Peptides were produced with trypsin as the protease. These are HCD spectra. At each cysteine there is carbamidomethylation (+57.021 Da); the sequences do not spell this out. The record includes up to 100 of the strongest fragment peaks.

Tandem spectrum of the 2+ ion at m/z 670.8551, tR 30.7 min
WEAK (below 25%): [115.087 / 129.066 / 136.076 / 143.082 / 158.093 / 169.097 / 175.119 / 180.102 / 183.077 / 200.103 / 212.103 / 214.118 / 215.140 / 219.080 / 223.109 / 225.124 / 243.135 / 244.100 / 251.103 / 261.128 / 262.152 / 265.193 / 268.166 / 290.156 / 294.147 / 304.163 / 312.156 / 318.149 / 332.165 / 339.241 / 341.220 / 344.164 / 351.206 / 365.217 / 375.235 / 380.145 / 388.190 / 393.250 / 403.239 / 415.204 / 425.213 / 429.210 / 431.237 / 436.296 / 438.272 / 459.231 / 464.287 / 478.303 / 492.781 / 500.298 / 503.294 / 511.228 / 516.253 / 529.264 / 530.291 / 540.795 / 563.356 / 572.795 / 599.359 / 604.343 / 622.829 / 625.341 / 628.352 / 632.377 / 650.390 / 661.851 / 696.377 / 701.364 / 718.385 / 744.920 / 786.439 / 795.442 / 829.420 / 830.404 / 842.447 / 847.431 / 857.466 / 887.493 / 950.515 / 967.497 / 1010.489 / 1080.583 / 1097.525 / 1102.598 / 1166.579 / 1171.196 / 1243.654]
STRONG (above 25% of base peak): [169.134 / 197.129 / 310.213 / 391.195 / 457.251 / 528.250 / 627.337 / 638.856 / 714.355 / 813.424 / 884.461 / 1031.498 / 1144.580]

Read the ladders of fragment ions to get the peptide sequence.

The precursor, m/z 670.8551 with charge state 2+, has neutral mass 1339.696 Da.

Start at 19.018 (water plus a proton) and follow the y series from the C-terminus:
y1 175.119: +156.101 = R
y2 304.163: +129.044 = E
y3 391.195: +87.032 = S
y4 528.250: +137.055 = H
y6 714.355: +186.105 = a mass that would fit S + V
y7 813.424: +99.069 = V
y8 884.461: +71.037 = A
y9 1031.498: +147.037 = M(+15.99)
y10 1144.580: +113.082 = L/I
y11 1243.654: +99.074 = V
From the end of the y ladder to the whole peptide (MH+): 97.05 = P

Start at 1.007 (a proton) and follow the b series from the N-terminus:
b2 197.129: +196.122 = a mass that would fit P + V
b3 310.213: +113.084 = L/I
b4 457.251: +147.038 = M(+15.99)
b(n) 950.515: +493.264 = an open gap
Spacing between the final b ion and MH+ minus water: 372.18 = possibly W + W

These singly charged ions give only part of the sequence: PVLM(ox)AV[gap 186.105]HSER. Any L could be I.

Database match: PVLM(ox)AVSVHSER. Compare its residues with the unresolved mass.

186.105: SV, 186.100 by calculation
Calculated mass 1339.692 Da; observed 1339.696 Da.

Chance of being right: 0.99
Fragment ions: y1 at 175.119, y2 at 304.163, y3 at 391.195, y4 at 528.250, y6 at 714.355, y7 at 813.424, y8 at 884.461, y9 at 1031.498, y9^2+ at 516.253, y10 at 1144.580, y10^2+ at 572.795, y11 at 1243.654, b2 at 197.129, b3 at 310.213, b4 at 457.251, b9 at 950.515, y1-NH3 at 158.093, y4-NH3 at 511.228, y9-CH4SO at 967.497, y10-CH4SO at 1080.583, y10-CH4SO^2+ at 540.795, b4-CH4SO at 393.250, b5-CH4SO at 464.287, b6-CH4SO at 563.356, b7-CH4SO at 650.390, b7-H2O at 696.377, b8-H2O at 795.442, b11-CH4SO at 1102.598, a2 at 169.134, precursor-CH4SO^2+ at 638.856, precursor-H2O^2+ at 661.851, int(M(ox)A) at 219.080, int(LM(ox)) at 261.128, int(M(ox)AV) at 318.149, int(LM(ox)A) at 332.165, int(VLM(ox)A) at 431.237